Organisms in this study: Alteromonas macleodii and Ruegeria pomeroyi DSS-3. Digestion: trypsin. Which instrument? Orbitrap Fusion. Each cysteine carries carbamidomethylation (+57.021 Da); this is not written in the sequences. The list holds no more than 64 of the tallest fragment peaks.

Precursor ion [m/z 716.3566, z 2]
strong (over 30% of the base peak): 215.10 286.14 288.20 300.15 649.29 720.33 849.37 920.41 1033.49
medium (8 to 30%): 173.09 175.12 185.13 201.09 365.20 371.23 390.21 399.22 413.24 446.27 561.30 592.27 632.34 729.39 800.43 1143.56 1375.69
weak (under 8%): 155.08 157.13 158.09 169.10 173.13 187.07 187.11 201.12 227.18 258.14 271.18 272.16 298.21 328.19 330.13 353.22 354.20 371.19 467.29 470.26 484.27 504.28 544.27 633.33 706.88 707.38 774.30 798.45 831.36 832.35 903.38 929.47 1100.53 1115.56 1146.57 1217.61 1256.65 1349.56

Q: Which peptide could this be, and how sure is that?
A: VDALLAEAGSDNTR
Chance of being right: 0.99

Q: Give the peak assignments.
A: AL-CO internal (157.13); y1-NH3 (158.09); y1 (175.12); AL internal (185.13); DA internal (187.07); a2 (187.11); b2 (215.10); LL internal (227.18); a3 (258.14); b3 (286.14); ALL internal (298.21); DAL internal (300.15); a4 (371.23); y3 (390.21); b4 (399.22); DALL internal (413.24); y5 (592.27); y6 (649.29); y7 (720.33); y8-H2O (831.36); y8-NH3 (832.35); y8 (849.37); y9-NH3 (903.38); y9 (920.41); y10 (1033.49); y11 (1146.57); y12 (1217.61)
Apparently also in the isolation window: AEEYGSHPTTFEAPADGTIR (3+), giving b2 (201.09); y2 (288.20); b3 (330.13); y4 (446.27); y5 (561.30); y6 (632.34); y7 (729.39); b7 (774.30); y8 (800.43); y9 (929.47); b12 (1349.56); y13 (1375.69)